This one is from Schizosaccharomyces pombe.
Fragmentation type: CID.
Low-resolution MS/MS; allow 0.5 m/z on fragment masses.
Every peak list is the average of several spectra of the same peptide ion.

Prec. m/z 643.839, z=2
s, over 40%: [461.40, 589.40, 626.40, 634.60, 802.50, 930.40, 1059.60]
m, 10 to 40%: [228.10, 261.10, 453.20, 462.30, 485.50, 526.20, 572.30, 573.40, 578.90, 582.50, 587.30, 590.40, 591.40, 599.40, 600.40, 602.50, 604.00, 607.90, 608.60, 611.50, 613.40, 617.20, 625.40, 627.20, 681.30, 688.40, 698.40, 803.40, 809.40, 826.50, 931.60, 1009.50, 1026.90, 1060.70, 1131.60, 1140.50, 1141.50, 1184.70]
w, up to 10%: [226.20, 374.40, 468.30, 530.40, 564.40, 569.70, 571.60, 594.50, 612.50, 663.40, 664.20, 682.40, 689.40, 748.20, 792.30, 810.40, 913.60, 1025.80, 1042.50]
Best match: INEQNVQSLNK (secure)
Theoretical neutral mass: 1285.6626 Da; Share of listed intensity explained: 64%; Backbone bonds with an ion: 10 of 10; Protein match: Uncharacterized protein C2C4.10c (SPAC2C4.10c, O14043); Residues: 143-153; Species: Schizosaccharomyces pombe; Order not fixed by the main ion series: none
Explained peaks: 228.10 = b2, 261.10 = y2, 374.40 = y3, 461.40 = y4, 462.30 = y4 iso1, 468.30 = b4-NH3, 485.50 = b4, 530.40 = y9^2, 587.30 = y10^2, 589.40 = y5, 590.40 = y5 iso1, 599.40 = b5, 634.60 = p-H2O^2, 681.30 = b6-NH3, 682.40 = b6-NH3 iso1, 688.40 = y6, 689.40 = y6 iso1, 698.40 = b6, 802.50 = y7, 803.40 = y7 iso1, 809.40 = b7-NH3, 810.40 = b7-NH3 iso1, 826.50 = b7, 913.60 = b8 or y8-NH3, 930.40 = y8, 931.60 = y8 iso1, 1009.50 = b9-NH3, 1042.50 = y9-NH3, 1059.60 = y9, 1060.70 = y9 iso1, 1140.50 = b10